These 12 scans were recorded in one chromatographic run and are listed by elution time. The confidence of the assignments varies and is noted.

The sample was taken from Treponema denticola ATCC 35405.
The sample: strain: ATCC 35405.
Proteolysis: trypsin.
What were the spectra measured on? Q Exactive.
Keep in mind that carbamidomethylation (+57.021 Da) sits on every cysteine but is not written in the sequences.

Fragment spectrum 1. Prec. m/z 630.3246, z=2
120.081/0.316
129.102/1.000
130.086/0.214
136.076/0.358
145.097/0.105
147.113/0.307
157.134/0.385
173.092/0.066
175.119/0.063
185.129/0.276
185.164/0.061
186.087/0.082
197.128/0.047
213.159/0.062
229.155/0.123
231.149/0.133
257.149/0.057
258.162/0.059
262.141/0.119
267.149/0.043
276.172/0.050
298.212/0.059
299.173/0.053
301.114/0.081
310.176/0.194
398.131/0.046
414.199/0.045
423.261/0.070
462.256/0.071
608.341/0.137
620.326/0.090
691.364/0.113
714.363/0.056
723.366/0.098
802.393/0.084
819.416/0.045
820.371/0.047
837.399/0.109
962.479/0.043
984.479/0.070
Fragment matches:
120.081 imm. F
129.102 y(1)-H2O
130.086 y(1)-NH3
136.076 imm. Y
147.113 y(1)
258.162 b(2)-H2O
276.172 b(2)
299.173 GQL internal
301.114 N[Deamidated]GQ internal
310.176 y(2)
414.199 N[Deamidated]GQL internal
423.261 y(3)
608.341 y(5)
723.366 y(6)
820.371 b(7)-NH3
984.479 y(8)
Call: KFFNN[Deamidated]GQLYK (confident)

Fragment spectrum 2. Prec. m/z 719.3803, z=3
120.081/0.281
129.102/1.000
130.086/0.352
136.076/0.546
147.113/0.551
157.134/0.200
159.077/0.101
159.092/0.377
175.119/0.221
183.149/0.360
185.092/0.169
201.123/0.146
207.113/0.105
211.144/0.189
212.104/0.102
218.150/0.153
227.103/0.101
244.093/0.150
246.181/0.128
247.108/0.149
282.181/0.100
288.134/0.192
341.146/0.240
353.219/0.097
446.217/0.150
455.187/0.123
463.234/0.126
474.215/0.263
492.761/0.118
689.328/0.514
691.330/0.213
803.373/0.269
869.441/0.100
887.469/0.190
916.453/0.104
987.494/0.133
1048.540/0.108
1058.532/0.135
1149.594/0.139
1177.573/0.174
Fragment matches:
129.102 b(2)²⁺
130.086 y(1)-NH3
147.113 y(1)
159.077 AS internal
183.149 PL-CO internal
185.092 SP internal
201.123 y(2)-NH3
211.144 PL internal
212.104 NP internal
218.150 y(2)
227.103 PE internal
244.093 NE internal
282.181 PLA internal
341.146 NPE internal
353.219 PLAA internal
455.187 NPEN internal
463.234 y(4)
492.761 b(10)²⁺
689.328 y(6)
803.373 y(7)
869.441 b(9)-H2O
916.453 y(8)
987.494 y(9)
1058.532 y(10)
Call: KKNEASAASPLAAINPENMAK as its M+1 isotope (confident)

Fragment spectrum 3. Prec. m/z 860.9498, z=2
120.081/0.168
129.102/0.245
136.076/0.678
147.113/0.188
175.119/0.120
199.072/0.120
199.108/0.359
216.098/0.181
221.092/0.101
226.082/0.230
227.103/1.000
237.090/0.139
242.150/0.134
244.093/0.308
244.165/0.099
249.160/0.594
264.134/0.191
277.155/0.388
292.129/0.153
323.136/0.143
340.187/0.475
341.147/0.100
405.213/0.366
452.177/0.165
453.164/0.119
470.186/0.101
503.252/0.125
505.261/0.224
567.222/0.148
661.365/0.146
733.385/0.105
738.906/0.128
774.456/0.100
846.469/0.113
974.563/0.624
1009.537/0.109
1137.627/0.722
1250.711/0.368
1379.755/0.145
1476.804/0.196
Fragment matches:
129.102 y(1)-H2O
136.076 imm. Y
147.113 y(1)
199.108 PE-CO internal
216.098 a(2)
226.082 b(2)-H2O
227.103 PE internal
244.093 b(2)
249.160 LY-CO internal
277.155 LY internal
323.136 b(3)-H2O
340.187 PEL internal
341.147 b(3)
452.177 b(4)-H2O
453.164 b(4)-NH3
470.186 b(4)
503.252 PELY internal
505.261 y(5)
661.365 y(6)
738.906 y(13)²⁺
974.563 y(9)
1137.627 y(10)
1250.711 y(11)
1379.755 y(12)
1476.804 y(13)
Call: ENPELYLSIRPSSSK as its M+1 isotope (confident)

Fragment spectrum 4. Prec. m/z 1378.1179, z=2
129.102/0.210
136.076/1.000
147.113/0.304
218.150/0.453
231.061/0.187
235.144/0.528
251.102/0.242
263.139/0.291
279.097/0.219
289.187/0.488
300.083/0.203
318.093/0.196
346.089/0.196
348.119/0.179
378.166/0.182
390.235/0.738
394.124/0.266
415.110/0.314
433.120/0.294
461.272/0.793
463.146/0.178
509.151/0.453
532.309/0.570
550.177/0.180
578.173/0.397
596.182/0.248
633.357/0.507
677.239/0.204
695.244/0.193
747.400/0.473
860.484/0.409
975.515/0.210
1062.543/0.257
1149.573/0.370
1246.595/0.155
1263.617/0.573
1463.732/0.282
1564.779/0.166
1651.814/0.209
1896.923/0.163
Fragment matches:
129.102 y(1)-H2O
136.076 imm. Y
147.113 y(1)
218.150 y(2)
231.061 DD internal
235.144 a(2)
251.102 SY internal
263.139 b(2)
279.097 YD internal
289.187 y(3)
300.083 DDS-H2O internal
318.093 DDS internal
346.089 DDD internal
378.166 b(3)
390.235 y(4)
394.124 YDD internal
433.120 DDDS internal
461.272 y(5)
509.151 YDDD internal
532.309 y(6)
633.357 y(7)
677.239 b(6)-H2O
747.400 y(8)
860.484 y(9)
975.515 y(10)
1062.543 y(11)
1149.573 y(12)
1246.595 y(13)-NH3
1263.617 y(13)
1463.732 y(15)
1564.779 y(16)
1651.814 y(17)
1896.923 y(20)
Call: VYDDDSYSGTSTSINSSDLNTAATAAK as its M+1 isotope (confident)

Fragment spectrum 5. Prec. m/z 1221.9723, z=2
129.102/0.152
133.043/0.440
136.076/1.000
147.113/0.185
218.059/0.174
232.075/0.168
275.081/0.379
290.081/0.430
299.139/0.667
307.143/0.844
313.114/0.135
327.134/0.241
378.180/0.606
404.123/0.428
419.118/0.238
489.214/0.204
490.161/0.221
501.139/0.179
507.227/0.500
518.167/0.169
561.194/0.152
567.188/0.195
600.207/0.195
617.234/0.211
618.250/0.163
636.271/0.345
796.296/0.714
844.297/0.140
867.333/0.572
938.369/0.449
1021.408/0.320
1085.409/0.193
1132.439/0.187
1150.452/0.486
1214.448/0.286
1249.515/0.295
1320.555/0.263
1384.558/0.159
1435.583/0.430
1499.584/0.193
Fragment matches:
129.102 y(1)-H2O
133.043 imm. C(cam)
136.076 imm. Y
147.113 y(1)
218.059 GC internal
232.075 AC internal
275.081 GGC internal
290.081 CE internal
299.139 a(2)
307.143 y(2)
327.134 b(2)
378.180 y(3)
404.123 CEN internal
489.214 y(4)-H2O
490.161 ACEE internal
507.227 y(4)
618.250 y(5)-H2O
636.271 y(5)
796.296 y(6)
844.297 b(7)
867.333 y(7)
938.369 y(8)
1021.408 y(9)-CH4SO
1085.409 y(9)
1150.452 y(10)-CH4SO
1214.448 y(10)
1249.515 y(11)-CH4SO
1320.555 y(12)-CH4SO
1384.558 y(12)
1435.583 y(13)-CH4SO
1499.584 y(13)
Call: YYGGCENVDAVEM[Oxidation]AACEEACK as its M+1 isotope (confident)

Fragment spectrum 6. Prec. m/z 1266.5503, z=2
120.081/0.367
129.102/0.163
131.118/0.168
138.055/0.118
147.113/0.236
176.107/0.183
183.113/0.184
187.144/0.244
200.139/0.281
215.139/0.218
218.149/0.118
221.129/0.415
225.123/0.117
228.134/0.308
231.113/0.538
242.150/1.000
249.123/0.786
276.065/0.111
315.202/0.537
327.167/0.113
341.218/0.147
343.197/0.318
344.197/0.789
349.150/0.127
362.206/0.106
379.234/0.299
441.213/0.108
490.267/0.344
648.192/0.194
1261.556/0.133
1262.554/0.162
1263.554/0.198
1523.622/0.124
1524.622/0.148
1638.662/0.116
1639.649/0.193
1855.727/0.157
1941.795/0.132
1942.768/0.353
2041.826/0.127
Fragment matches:
129.102 y(1)-H2O
147.113 y(1)
276.065 b(2)
648.192 b(5)
Call: DCENEIVVSVTDNTDTGDEAYGK as its M+1 isotope (tentative)

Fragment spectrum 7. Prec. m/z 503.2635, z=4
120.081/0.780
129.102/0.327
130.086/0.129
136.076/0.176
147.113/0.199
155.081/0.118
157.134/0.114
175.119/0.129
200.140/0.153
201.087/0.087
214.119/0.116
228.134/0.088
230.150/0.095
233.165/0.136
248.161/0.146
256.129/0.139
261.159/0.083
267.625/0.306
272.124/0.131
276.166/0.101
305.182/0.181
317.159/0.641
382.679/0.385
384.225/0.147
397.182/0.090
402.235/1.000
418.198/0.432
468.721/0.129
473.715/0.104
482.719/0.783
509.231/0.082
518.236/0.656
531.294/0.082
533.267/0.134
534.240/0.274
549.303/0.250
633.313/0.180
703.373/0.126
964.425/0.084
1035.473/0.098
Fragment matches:
120.081 imm. F
129.102 y(1)-H2O
130.086 y(1)-NH3
147.113 y(1)
155.081 PG internal
200.140 NL-CO internal
201.087 AE internal
214.119 VN internal
228.134 NL internal
230.150 y(2)-H2O
233.165 LF-CO internal
248.161 y(2)
256.129 PGT internal
261.159 LF internal
267.625 b(5)²⁺
272.124 AEA internal
305.182 y(3)
317.159 b(6)²⁺
382.679 b(7)²⁺
384.225 y(4)-H2O
397.182 b(4)
402.235 y(4)
418.198 b(8)²⁺
473.715 b(9)-H2O²⁺
482.719 b(9)²⁺
509.231 b(10)-H2O²⁺
518.236 b(10)²⁺
531.294 y(5)-H2O
534.240 b(5)
549.303 y(5)
633.313 b(6)
964.425 b(9)
1035.473 b(10)
Call: HSTAHVMAEAVVNLFPGTK as its M+1 isotope (confident)

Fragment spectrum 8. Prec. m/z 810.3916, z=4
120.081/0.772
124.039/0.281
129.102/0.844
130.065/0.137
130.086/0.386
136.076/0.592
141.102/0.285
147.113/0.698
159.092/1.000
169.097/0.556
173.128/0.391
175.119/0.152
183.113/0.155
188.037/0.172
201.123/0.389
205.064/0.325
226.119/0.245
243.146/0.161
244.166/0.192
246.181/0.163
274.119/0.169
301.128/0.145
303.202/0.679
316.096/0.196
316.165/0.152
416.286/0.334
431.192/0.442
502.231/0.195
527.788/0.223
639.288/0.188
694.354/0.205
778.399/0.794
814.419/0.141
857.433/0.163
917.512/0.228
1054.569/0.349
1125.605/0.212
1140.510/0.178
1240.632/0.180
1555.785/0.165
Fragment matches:
120.081 imm. F
129.102 y(1)-H2O
130.086 y(1)-NH3
136.076 imm. Y
141.102 AP-CO internal
147.113 y(1)
159.092 imm. W
169.097 AP internal
173.128 a(2)
183.113 b(2)-H2O
201.123 b(2)
205.064 GM[Oxidation] internal
243.146 NK internal
246.181 y(2)
274.119 SW internal
301.128 WN internal
303.202 y(3)
316.165 PAF internal
416.286 y(4)
431.192 PAFD internal
502.231 PAFDA internal
527.788 y(10)²⁺
639.288 PAFDAH internal
694.354 y(13)²⁺
778.399 y(15)²⁺
857.433 y(17)²⁺
917.512 y(9)
1054.569 y(10)
1125.605 y(11)
1240.632 y(12)
1555.785 y(15)
Call: LSWNKYEGTEGM[Oxidation]ISAPAFDAHN[Ammonia-loss]GTFVIGVK (doubtful); LSW[Oxidation]NKYEGTEGMISAPAFDAHN[Ammonia-loss]GTFVIGVK (doubtful)
Localization is not certain.

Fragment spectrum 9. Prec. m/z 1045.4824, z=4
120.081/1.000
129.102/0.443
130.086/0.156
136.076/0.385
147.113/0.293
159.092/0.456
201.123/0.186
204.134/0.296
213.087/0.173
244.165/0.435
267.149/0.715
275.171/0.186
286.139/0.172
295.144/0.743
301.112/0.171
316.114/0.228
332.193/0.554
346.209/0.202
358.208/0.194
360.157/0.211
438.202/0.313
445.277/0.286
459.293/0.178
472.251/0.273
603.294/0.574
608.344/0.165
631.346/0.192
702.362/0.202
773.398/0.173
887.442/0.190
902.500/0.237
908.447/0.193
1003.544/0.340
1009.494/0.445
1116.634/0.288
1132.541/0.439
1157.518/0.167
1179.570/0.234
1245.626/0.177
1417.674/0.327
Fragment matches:
120.081 imm. F
129.102 y(1)-H2O
130.086 y(1)-NH3
136.076 imm. Y
147.113 y(1)
204.134 y(2)
275.171 y(3)
301.112 DNA internal
316.114 b(3)
332.193 y(4)
445.277 y(5)
608.344 y(6)
908.447 y(9)
1009.494 y(10)
1157.518 b(20)²⁺
Call: AEDLFEKGEFEAAYDQYHAVIEAGAGDEITDNAYIGAGK as its M+1 isotope (fairly confident)

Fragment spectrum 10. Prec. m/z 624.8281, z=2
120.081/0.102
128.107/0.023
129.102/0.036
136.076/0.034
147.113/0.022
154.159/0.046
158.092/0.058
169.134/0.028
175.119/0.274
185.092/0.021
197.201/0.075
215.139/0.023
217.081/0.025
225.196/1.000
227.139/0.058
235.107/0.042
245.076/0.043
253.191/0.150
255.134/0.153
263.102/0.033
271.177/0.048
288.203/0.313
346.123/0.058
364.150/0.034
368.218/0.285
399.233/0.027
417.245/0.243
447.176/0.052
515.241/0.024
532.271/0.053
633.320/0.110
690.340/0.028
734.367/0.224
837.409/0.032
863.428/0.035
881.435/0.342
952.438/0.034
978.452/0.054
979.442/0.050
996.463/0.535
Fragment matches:
120.081 imm. F
158.092 y(1)-NH3
175.119 y(1)
217.081 TD internal
225.196 a(2)
235.107 DF-CO internal
245.076 DE internal
253.191 b(2)
263.102 DF internal
271.177 y(2)-NH3
288.203 y(2)
346.123 TDE internal
364.150 DFT internal
368.218 b(3)
399.233 y(3)-H2O
417.245 y(3)
515.241 y(4)-NH3
532.271 y(4)
633.320 y(5)
734.367 y(6)
863.428 y(7)-H2O
881.435 y(7)
978.452 y(8)-H2O
979.442 y(8)-NH3
996.463 y(8)
Call: [Delta:H(2)C(2)]-LLDFTTDEIR (leaning)

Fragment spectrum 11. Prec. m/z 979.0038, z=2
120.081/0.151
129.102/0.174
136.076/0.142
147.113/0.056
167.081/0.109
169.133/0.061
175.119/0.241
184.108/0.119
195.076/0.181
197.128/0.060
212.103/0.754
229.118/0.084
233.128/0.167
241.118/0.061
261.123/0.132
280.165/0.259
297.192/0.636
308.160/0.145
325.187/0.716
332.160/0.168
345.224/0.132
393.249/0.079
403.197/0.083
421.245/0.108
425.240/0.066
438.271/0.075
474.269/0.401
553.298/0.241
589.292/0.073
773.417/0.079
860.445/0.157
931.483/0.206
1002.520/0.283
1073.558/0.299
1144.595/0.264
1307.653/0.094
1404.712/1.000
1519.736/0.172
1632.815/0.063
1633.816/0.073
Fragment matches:
136.076 imm. Y
175.119 y(1)
184.108 a(2)
195.076 b(2)-NH3
212.103 b(2)
229.118 LD internal
233.128 PY-CO internal
261.123 PY internal
297.192 a(3)
308.160 b(3)-NH3
325.187 b(3)
332.160 PYA internal
345.224 y(3)
403.197 PYAA internal
421.245 b(4)-NH3
438.271 b(4)
474.269 y(4)
553.298 b(5)
589.292 y(5)
773.417 y(7)
860.445 y(8)
931.483 y(9)
1002.520 y(10)
1073.558 y(11)
1144.595 y(12)
1307.653 y(13)
1404.712 y(14)
1519.736 y(15)
1632.815 y(16)
1633.816 y(16) iso1
Call: [Delta:H(2)C(2)]-QGLLDPYAAAASAIDEAVR (fairly confident)

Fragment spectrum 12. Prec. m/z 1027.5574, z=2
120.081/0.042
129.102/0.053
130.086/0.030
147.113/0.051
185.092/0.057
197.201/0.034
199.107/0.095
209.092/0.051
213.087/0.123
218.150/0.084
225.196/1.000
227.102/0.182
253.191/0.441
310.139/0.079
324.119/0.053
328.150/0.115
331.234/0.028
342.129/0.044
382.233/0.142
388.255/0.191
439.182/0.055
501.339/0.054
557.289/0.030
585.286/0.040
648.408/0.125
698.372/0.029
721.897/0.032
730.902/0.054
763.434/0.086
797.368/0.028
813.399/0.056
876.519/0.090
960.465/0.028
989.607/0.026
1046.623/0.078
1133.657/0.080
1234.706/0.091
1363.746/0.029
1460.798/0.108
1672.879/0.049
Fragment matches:
120.081 imm. F
129.102 y(1)-H2O
130.086 y(1)-NH3
147.113 y(1)
185.092 PD-CO internal
199.107 EP-CO internal
209.092 EP-H2O internal
213.087 PD internal
218.150 y(2)
225.196 a(2)
227.102 EP internal
253.191 b(2)
310.139 PDP internal
324.119 EPD-H2O internal
328.150 PET internal
331.234 y(3)
342.129 EPD internal
382.233 b(3)
388.255 y(4)
439.182 EPDP internal
501.339 y(5)
585.286 PETSGL internal
648.408 y(6)
721.897 y(14)-H2O²⁺
730.902 y(14)²⁺
763.434 y(7)
876.519 y(8)
989.607 y(9)
1046.623 y(10)
1133.657 y(11)
1234.706 y(12)
1363.746 y(13)
1460.798 y(14)
1672.879 y(16)
Call: [Delta:H(2)C(2)]-LIEPDPETSGLLDFIGLAK (fairly confident)